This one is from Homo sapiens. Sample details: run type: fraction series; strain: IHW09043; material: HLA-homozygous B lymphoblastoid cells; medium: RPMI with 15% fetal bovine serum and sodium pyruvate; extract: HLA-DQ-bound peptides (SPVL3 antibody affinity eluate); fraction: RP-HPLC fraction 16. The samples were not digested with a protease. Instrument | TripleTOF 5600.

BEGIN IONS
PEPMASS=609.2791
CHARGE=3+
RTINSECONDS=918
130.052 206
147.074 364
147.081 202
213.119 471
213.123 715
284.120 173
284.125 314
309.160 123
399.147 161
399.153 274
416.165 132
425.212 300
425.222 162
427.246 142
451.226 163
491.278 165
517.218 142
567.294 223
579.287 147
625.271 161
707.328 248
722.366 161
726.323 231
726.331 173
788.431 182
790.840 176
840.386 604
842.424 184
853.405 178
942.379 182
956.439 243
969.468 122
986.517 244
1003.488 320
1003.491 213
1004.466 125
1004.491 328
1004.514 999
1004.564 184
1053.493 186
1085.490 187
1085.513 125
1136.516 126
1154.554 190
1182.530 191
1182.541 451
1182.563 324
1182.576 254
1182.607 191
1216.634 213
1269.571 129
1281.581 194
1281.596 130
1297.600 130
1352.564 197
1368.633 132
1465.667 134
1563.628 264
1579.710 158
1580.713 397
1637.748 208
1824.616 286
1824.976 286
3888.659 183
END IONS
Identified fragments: {"147.07": "y1", "284.13": "b3", "399.15": "b4", "625.27": "b6", "1136.52": "b11", "1352.56": "b13", "726.32": "b14++", "1580.71": "b15", "790.84": "b15++", "840.39": "b16++", "130.05": "y1-NH3", "1563.63": "b15-NH3"}
Proposed sequence: DPADPENPRSGDTVEVQ
P(correct): 0.99
Mods: none; Molecular formula: C74H116N22O32; Monoisotopic mass: 1824.8126 Da; Precursor error: +1.6 ppm; Explained intensity: 22%; Cleavages seen: 8 of 16; Protein: Proton-coupled zinc antiporter SLC30A1 (SLC30A1, Q9Y6M5); Organism: Homo sapiens; Order not fixed by the main ion series: D1-A3, P5-E6, N7-G11, D12-T13